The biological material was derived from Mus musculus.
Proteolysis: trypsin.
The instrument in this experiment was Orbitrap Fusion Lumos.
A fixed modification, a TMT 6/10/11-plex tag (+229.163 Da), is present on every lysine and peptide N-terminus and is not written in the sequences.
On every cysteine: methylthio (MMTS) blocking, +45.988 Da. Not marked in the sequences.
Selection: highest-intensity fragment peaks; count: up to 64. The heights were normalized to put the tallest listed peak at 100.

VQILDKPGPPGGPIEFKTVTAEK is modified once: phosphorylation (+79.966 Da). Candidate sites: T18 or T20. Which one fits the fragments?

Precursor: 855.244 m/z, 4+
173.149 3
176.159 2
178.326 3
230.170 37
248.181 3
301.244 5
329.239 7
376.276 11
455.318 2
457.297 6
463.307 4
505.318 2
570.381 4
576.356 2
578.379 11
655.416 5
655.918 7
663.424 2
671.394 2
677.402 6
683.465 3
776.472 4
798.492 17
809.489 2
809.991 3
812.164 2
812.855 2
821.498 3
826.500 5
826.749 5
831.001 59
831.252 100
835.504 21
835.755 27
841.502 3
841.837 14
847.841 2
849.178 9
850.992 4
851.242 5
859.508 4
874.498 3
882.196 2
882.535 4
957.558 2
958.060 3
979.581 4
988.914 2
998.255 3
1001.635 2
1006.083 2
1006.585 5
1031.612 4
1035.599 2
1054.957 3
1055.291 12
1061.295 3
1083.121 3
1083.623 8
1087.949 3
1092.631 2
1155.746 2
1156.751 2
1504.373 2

VQILDKPGPPGGPIEFKT(+79.97)VTAEK, modified at T18. It is T18, and not T20, that fits y4 at 677.402 and y5 at 776.472.

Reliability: 99%
Assignments: 230.170 (tag ion), 798.492 (b5), 578.379 (b6^2+), 376.276 (y1), 1083.623 (y17-98^2+ M+1), 655.918 (b8^2+ M+1), 329.239 (b1), 457.297 (b2), 677.402 (y4), 1006.585 (y15-98^2+ M+1), 851.242 (precursor-17^4+ M+1), 301.244 (a1), 655.416 (b8^2+), 776.472 (y5), 850.992 (precursor-17^4+), 859.508 (y6-98), 570.381 (b3), 1083.121 (y17-98^2+), 958.060 (y14-98^2+ M+1), 683.465 (b4), 809.991 (b12^2+ M+1), 957.558 (y14-98^2+), 576.356 (y3), 1006.083 (y15-98^2+), 809.489 (b12^2+), 505.318 (y2), 1155.746 (b6), 1156.751 (b6 M+1)